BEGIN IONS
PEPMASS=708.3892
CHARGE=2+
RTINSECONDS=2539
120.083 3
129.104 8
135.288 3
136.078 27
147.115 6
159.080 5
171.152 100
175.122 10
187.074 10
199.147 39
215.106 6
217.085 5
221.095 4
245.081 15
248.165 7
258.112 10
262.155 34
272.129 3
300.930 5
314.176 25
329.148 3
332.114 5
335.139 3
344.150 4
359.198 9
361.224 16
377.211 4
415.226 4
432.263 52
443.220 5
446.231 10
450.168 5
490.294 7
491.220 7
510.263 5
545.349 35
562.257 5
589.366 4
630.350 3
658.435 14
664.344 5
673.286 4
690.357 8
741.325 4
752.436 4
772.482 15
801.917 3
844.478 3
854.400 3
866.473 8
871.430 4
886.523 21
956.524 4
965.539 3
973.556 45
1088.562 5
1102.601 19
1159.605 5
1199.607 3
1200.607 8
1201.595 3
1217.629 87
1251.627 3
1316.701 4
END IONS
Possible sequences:
  VVDESNNLIAVSR (prob. 99%)
Mods: none; Calculated monoisotopic mass: 1414.7416 Da; Precursor error: +15.7 ppm; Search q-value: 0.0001; Observed mass: 1414.764 Da; Residues whose order the peaks leave open: none
Ion assignments:
- 171.152: a(2)
- 175.122: y(1)
- 199.147: b(2)
- 215.106: int(VD)
- 217.085: int(ES)
- 245.081: int(DE)
- 262.155: y(2)
- 314.176: b(3)
- 332.114: int(DES)
- 344.150: int(VDE)
- 361.224: y(3)
- 415.226: a(4)
- 432.263: y(4)
- 443.220: b(4)
- 545.349: y(5)
- 658.435: y(6)
- 772.482: y(7)
- 854.400: b(8)-NH3
- 871.430: b(8)
- 886.523: y(8)
- 956.524: y(9)-NH3
- 973.556: y(9)
- 1102.601: y(10)
- 1200.607: y(11)-NH3
- 1217.629: y(11)
- 1316.701: y(12)
Probably mixed in: DAAADETLAISPDK (2+), giving y(1) 147.115, b(2) 187.074, b(3) 258.112, b(4) 329.148, y(3) 359.198, y(4) 446.231, y(10) 1088.562, y(11) 1159.605

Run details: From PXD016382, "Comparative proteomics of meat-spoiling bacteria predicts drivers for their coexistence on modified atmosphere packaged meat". Sample conditions: material: bacterial cells; medium: meat simulation medium; time: exponential growth phase. Proteolysis was carried out with trypsin. Fragmentation by HCD; spectra measured on Q Exactive HF-X.